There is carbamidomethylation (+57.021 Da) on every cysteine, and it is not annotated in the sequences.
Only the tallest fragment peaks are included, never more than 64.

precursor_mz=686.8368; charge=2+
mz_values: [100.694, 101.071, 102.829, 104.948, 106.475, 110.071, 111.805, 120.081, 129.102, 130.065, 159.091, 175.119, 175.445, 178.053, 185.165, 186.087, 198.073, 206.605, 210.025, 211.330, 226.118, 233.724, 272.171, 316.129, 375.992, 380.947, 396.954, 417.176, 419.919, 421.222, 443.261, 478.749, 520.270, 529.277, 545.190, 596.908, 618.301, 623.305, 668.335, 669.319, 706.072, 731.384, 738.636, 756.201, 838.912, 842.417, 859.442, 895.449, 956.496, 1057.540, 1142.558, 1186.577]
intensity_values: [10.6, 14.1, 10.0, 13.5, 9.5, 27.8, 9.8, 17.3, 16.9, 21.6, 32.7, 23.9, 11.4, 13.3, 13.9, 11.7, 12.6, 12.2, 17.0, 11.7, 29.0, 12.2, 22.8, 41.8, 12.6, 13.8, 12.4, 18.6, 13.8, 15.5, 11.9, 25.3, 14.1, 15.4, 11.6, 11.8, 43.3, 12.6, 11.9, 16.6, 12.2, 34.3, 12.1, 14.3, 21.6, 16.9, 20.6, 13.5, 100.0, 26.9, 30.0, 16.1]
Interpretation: WETPQISCVPR
Confidence: 99%
Chemical formula: C60H93N17O18S
Monoisotopic mass: 1371.6605 Da
Mass error: -1.1 ppm
Share of listed intensity explained: 50%
Backbone bonds with an ion: 8 of 10
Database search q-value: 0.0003
Neutral mass: 1371.659 Da
Residues whose order the peaks leave open: S7-V9
Peak labels: {"y8": 956.496, "y5": 618.301, "b2": 316.129, "y6": 731.384, "imm(W)": 159.091, "internal PQ": 226.118, "y9": 1057.540, "y8++": 478.749, "y1": 175.119, "y2": 272.171, "y7": 859.442, "b3": 417.176, "y10": 1186.577, "y7-H2O++": 421.222, "y9++": 529.277, "imm(Q)": 101.071, "y9-H2O++": 520.270}

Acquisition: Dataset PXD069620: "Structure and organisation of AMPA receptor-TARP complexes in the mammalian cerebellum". Taxon: Sus scrofa domesticus. Experimental condition: material: cerebellar synaptosome AMPA receptor complexes; treatment: GluA4 nanobody (Nb74) pull-down. Cleavage enzyme: trypsin. Fragmentation by HCD; spectra measured on Q Exactive Plus.